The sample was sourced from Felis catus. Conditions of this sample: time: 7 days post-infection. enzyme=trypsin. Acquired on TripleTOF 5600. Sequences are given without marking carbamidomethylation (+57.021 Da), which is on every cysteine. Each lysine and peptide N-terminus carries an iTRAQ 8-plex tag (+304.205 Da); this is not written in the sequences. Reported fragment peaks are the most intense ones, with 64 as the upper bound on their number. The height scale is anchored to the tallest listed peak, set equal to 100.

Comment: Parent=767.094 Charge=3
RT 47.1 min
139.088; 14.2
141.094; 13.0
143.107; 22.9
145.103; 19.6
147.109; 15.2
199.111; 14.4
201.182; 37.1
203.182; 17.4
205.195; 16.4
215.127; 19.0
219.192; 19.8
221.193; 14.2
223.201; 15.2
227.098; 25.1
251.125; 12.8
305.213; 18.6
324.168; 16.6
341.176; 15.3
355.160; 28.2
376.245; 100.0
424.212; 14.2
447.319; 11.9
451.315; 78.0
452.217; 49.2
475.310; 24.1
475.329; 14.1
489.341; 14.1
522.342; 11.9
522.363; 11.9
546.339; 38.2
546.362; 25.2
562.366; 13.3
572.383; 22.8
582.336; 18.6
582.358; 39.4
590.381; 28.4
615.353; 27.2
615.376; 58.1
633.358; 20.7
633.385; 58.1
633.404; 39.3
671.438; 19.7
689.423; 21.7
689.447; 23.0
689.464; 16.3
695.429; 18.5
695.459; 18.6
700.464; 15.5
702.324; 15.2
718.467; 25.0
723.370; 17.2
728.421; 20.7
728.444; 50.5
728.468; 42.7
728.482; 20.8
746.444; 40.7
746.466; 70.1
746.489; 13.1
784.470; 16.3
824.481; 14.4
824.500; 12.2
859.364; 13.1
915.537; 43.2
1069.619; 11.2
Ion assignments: 451.315 y1 +K | 582.358 y2 +M | 695.429 y3 +L | 824.481 y4 +E | 376.245 b1 +A | 475.310 b2 +V | 546.362 b3 +A | 633.385 b4 +S | 746.466 b5 +L | 1069.619 b8 +PPE | 615.376 b4-H2O | 728.468 b5-H2O | 447.319 a2 | 355.160 int(PEQ) | 305.213 intact tag
Possible peptides:
1. AVASLPPEQMFELMK, 99%
Modifications: only the fixed ones
Calculated monoisotopic mass: 2298.2577 Da
Share of listed intensity explained: 37%
Bond coverage: 10 of 14
Measured neutral mass: 2298.260 Da
Residues the ladder does not order: P6-E8, Q9-F11